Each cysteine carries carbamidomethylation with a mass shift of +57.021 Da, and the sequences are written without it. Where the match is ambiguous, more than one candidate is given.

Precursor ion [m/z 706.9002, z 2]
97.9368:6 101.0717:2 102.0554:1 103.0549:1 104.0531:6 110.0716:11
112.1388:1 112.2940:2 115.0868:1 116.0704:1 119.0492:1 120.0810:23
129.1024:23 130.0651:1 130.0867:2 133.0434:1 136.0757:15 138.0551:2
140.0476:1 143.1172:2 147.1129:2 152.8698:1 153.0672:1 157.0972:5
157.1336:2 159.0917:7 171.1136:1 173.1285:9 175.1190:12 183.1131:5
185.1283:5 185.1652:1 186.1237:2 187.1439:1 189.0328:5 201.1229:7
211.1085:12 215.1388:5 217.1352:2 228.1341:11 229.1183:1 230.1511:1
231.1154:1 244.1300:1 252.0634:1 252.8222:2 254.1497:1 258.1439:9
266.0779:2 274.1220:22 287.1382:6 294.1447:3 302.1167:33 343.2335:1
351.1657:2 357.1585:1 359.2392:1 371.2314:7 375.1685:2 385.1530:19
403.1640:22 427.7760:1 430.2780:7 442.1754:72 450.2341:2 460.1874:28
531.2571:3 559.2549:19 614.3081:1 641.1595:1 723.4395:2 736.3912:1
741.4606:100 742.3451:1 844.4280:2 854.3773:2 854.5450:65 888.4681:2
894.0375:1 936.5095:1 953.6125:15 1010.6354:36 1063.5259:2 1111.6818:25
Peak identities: y1 (175.12), y3 (359.24), y4 (430.28), y7 (741.46), y7^2 (371.23), y8 (854.55), y8^2 (427.78), y9 (953.61), y10 (1010.64), y11 (1111.68), b1 (189.03), b2 (302.12), b3 (403.16), b4 (460.19), b5 (559.25), b3-H2O (385.15), b4-H2O (442.18), a2 (274.12), a3 (375.17), a5 (531.26), GV-CO internal (129.10), GV internal (157.10), LA-CO internal (157.13), LA internal (185.13), IT-CO internal (187.14), IT internal (215.14), TGV internal (258.14), C(cam) immonium (133.04)
Top hit: [Formyl]-CITGVLPTLAALR (prob. 90%)
Formula: C62H109N17O18S
Theoretical neutral mass: 1411.7857 Da
Cleavages seen: 9 of 12
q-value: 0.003
Source protein: Vitellogenin (NEMVEDRAFT_v1g205229, A7S177)
Protein positions: 1079-1091
Organism: Nematostella vectensis
Precursor neutral mass: 1411.786 Da

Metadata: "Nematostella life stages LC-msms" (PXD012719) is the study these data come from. Sample: Nematostella vectensis. Digestion enzyme: trypsin. Acquired on Q Exactive with HCD.